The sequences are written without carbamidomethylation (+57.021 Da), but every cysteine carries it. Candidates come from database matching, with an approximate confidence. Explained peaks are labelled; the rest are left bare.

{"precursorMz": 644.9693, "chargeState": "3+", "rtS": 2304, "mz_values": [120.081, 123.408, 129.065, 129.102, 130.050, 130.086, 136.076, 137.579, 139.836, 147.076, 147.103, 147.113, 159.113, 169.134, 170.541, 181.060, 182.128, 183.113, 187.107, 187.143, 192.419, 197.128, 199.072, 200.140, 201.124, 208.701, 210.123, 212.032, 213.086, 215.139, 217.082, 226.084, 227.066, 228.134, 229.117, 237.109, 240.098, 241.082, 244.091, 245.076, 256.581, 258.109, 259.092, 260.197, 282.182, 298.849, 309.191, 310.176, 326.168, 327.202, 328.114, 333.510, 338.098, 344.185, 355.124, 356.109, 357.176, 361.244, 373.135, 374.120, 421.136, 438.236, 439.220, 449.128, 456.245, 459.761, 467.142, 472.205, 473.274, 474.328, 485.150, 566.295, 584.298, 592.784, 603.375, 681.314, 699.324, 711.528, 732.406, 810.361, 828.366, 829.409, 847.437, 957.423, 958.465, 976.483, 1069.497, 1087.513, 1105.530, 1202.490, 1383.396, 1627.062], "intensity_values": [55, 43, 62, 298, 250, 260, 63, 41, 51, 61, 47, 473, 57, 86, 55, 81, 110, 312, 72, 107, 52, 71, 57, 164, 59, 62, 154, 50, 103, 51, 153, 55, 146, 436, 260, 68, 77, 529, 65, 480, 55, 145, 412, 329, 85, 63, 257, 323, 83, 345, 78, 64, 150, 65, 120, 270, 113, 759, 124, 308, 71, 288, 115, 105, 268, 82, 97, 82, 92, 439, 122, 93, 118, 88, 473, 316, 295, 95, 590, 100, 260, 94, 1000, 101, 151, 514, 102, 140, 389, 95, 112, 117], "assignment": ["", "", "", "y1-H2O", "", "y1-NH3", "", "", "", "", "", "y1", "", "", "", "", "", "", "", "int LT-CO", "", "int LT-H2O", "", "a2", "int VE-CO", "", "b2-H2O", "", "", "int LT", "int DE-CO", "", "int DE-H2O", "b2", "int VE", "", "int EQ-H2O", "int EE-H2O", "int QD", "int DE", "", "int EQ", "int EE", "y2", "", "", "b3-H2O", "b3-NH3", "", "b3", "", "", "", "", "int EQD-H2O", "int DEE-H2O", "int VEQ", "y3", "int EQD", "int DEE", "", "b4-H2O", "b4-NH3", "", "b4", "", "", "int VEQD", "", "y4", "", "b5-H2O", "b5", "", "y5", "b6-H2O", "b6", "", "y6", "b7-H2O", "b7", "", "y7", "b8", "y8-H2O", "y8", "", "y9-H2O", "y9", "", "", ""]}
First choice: QVVEQDEEEDEELTLK (prob. 0.99)
Molecular formula: C80H129N19O36
Calculated mass: 1931.8848 Da
Explained intensity: 77%
Protein match: Presenilin-1 (PSEN1, P49768)
Observed mass: 1931.886 Da
Order not fixed by the main ion series: Q1-V2

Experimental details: Origin (species): Homo sapiens. Protease used: trypsin. For these spectra the fragmentation method was HCD.